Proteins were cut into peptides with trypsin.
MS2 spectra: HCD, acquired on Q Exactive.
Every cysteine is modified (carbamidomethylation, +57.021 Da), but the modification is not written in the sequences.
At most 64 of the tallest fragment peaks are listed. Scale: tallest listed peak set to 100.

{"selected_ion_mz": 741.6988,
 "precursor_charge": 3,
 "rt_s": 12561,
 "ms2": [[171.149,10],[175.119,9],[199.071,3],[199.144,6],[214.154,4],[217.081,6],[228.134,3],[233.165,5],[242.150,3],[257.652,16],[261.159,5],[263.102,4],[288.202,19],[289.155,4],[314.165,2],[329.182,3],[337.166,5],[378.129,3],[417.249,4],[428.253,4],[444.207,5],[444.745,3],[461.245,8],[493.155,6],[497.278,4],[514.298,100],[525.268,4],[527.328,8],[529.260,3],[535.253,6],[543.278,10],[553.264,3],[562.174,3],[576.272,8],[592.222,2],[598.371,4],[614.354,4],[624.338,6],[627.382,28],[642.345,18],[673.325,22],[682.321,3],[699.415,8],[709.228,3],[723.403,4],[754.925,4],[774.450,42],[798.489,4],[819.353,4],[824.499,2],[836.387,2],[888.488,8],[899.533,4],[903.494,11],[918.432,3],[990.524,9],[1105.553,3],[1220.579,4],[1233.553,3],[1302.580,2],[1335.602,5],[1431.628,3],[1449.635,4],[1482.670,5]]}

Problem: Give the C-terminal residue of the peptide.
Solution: Arginine [R].

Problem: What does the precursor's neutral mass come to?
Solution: The neutral mass is 2222.075 Da, from (m/z − 1.00728) × 3.

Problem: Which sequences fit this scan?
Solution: VVDTGGLVFDDDSEFLPEIR
Confidence: 99%

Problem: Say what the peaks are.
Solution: 171.149 = a2 | 175.119 = y1 | 199.071 = DT-H2O internal | 199.144 = b2 | 217.081 = DT internal | 228.134 = GGL internal | 233.165 = FL-CO internal | 257.652 = y4++ | 261.159 = FL internal | 263.102 = FD internal | 288.202 = y2 | 329.182 = TGGL internal | 378.129 = FDD internal | 417.249 = y3 | 493.155 = FDDD internal | 514.298 = y4 | 529.260 = b6 | 614.354 = a7 | 624.338 = b7-H2O | 627.382 = y5 | 642.345 = b7 | 723.403 = b8-H2O | 774.450 = y6 | 888.488 = b9 | 903.494 = y7 | 990.524 = y8 | 1105.553 = y9 | 1220.579 = y10 | 1233.553 = b12 | 1302.580 = b13-H2O | 1335.602 = y11 | 1431.628 = b14-H2O | 1449.635 = b14 | 1482.670 = y12

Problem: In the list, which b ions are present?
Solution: b2, b6, b7, b9, b12 and b14.